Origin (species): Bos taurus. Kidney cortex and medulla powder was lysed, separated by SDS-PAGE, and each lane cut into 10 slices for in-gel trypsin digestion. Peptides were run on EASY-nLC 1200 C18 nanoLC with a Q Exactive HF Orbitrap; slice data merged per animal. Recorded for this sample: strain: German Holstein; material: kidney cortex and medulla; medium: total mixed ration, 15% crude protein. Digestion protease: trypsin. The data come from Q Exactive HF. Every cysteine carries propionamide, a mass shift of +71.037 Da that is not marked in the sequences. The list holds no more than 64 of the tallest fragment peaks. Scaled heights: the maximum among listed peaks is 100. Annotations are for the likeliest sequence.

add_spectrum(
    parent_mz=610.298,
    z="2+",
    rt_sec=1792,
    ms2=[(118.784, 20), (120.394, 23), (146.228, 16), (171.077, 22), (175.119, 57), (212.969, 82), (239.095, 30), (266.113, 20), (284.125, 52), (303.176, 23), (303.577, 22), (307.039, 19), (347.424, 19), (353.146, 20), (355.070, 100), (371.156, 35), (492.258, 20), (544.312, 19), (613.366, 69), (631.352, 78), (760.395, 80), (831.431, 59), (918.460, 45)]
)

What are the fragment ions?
{"175.119": "y1 +R", "303.176": "y2 +Q", "544.312": "y4 +QL", "631.352": "y5 +S", "760.395": "y6 +E", "831.431": "y7 +A", "918.460": "y8 +S", "284.125": "b3-H2O", "371.156": "b4-H2O"}

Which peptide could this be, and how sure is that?
(ac)-ASTSAESQLQR
Match probability: 99%